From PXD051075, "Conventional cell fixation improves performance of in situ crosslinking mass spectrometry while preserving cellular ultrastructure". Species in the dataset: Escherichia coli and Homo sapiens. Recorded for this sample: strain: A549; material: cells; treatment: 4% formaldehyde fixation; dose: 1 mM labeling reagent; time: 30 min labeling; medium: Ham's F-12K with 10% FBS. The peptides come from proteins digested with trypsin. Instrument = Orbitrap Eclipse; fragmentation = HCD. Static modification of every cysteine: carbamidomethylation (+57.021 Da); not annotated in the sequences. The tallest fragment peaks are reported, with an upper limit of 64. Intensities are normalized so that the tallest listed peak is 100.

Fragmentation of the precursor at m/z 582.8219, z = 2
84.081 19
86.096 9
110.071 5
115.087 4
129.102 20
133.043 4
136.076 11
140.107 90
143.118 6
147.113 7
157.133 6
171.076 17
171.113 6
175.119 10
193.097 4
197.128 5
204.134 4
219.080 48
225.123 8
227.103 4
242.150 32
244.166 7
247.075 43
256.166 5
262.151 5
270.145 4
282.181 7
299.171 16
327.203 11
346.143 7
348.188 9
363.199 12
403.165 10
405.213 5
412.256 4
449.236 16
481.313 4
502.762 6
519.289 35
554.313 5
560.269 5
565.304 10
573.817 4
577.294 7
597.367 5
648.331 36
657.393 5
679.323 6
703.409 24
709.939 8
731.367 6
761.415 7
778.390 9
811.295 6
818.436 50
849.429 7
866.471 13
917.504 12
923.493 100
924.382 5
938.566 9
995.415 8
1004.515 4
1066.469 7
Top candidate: GK(prop)GYK(prop)GVTSR
Estimated probability: 90%
Other possibilities: none in contention
PTMs: propionylation on K2 and propionylation on K5
Theoretical neutral mass: 1163.6299 Da
Precursor error: -0.5 ppm
Explained intensity: 32%
Backbone bonds with an ion: 8 of 9
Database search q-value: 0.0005
Protein match: Large ribosomal subunit protein uL3 (RPL3, P39023)
Neutral mass: 1163.629 Da
Annotation:
84.081 19 ?
86.096 9 ?
110.071 5 ?
115.087 4 ?
129.102 20 ?
133.043 4 ?
136.076 11 imm(Y)
140.107 90 ?
143.118 6 ?
147.113 7 ?
157.133 6 ?
171.076 17 ?
171.113 6 ?
175.119 10 y1
193.097 4 ?
197.128 5 ?
204.134 4 ?
219.080 48 ?
225.123 8 b2-NH3
227.103 4 ?
242.150 32 b2
244.166 7 ?
247.075 43 ?
256.166 5 ?
262.151 5 y2
270.145 4 ?
282.181 7 ?
299.171 16 b3
327.203 11 ?
346.143 7 ?
348.188 9 ?
363.199 12 y3
403.165 10 ?
405.213 5 internal K(prop)GY
412.256 4 ?
449.236 16 ?
481.313 4 ?
502.762 6 ?
519.289 35 y5
554.313 5 y9²⁺
560.269 5 ?
565.304 10 ?
573.817 4 parent-H2O²⁺
577.294 7 ?
597.367 5 ?
648.331 36 ?
657.393 5 ?
679.323 6 ?
703.409 24 y6
709.939 8 ?
731.367 6 ?
761.415 7 ?
778.390 9 ?
811.295 6 ?
818.436 50 ?
849.429 7 ?
866.471 13 y7
917.504 12 ?
923.493 100 y8
924.382 5 ?
938.566 9 ?
995.415 8 ?
1004.515 4 ?
1066.469 7 ?